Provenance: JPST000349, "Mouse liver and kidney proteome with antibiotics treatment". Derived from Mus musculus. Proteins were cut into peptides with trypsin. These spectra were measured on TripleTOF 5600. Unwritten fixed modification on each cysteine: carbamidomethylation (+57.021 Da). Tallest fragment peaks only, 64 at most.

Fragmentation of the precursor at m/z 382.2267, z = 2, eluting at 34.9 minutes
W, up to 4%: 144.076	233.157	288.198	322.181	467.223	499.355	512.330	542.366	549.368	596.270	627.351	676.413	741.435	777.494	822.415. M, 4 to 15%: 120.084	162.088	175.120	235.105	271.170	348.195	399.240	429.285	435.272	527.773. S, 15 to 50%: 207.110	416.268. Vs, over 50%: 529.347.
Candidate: SFIVAAR
Confidence: very strong
Mods: none
Cleavages seen: 4 of 6
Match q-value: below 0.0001
Protein match: Adhesion G-protein coupled receptor V1 (Adgrv1, Q8VHN7)
Residues: 1520-1526
Observed mass: 762.439 Da
Ions assigned: y(1) 175.12, y(4) 416.27, y(5) 529.35, y(6) 676.41, b(2) 235.11, b(3) 348.20, y(4)-NH3 399.24, y(5)-NH3 512.33, a(2) 207.11, F immonium 120.08